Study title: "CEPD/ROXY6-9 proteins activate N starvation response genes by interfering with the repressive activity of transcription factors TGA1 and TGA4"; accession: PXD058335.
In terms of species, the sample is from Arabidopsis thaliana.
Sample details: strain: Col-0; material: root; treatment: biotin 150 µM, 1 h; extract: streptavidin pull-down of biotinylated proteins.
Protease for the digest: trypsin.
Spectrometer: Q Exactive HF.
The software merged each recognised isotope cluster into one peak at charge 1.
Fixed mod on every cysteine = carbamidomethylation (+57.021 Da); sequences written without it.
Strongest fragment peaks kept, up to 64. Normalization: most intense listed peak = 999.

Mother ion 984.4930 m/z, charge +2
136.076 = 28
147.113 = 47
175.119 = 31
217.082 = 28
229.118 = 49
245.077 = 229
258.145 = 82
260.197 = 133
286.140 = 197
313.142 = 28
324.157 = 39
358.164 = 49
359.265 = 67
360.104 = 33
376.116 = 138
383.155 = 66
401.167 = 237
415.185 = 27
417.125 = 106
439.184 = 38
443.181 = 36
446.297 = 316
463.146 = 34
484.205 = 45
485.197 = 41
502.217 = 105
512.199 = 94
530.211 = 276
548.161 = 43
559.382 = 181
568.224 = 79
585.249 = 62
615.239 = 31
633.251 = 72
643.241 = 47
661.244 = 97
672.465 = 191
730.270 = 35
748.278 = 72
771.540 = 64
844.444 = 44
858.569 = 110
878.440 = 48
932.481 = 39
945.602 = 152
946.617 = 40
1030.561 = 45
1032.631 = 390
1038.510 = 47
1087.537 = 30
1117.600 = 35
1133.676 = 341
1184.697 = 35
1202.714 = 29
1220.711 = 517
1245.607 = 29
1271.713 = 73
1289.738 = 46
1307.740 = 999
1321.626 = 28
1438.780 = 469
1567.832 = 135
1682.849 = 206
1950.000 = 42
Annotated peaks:
147.11 y(1) +K
260.20 y(2) +L
359.27 y(3) +V
446.30 y(4) +S
559.38 y(5) +L
672.47 y(6) +L
771.54 y(7) +V
858.57 y(8) +S
945.60 y(9) +S
1032.63 y(10) +S
1133.68 y(11) +T
1220.71 y(12) +S
1307.74 y(13) +S
1438.78 y(14) +M
1567.83 y(15) +E
1682.85 y(16) +D
286.14 b(3) +DGI
401.17 b(4) +D
530.21 b(5) +E
661.24 b(6) +M
748.28 b(7) +S
1289.74 y(13)-H2O
383.16 b(4)-H2O
512.20 b(5)-H2O
643.24 b(6)-H2O
730.27 b(7)-H2O
258.15 a(3)
502.22 a(5)
633.25 a(6)
217.08 int DE-CO
229.12 int ID
245.08 int DE
358.16 int IDE
376.12 int DEM
415.19 int GIDE
463.15 int DEMS
First choice: DGIDEMSSTSSSVLLSVLK - 0.99
Precursor mass error: -2.8 ppm; Intensity explained: 84%; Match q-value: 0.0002; From protein: Sucrose-phosphate synthase 1 (SPS1, Q94BT0); Location: 518-536; Order not shown by the fragments: D1-I3